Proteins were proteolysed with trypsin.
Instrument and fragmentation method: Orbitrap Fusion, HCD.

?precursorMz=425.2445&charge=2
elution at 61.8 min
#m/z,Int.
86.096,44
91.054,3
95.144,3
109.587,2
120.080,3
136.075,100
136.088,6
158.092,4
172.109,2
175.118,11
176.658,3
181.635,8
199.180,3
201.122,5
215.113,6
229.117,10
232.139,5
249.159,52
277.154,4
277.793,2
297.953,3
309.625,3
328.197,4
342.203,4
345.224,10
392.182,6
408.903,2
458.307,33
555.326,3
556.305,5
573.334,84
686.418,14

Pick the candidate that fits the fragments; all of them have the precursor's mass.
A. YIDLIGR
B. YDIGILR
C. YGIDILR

Answer: A
b and y ions matched: 8 for A, 4 for B and 2 for C.

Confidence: almost certain, 99%
Annotation:
y1 175.118
y2 232.139
y3 345.224
y4 458.307
y5 573.334
y6 686.418
b2 277.154
b3 392.182
y1-NH3 158.092
y2-NH3 215.113
y3-NH3 328.197
y5-H2O 555.326
y5-NH3 556.305
a2 249.159
int ID-CO 201.122
int ID 229.117
int IDL 342.203
imm L/I 86.096
imm Y 136.075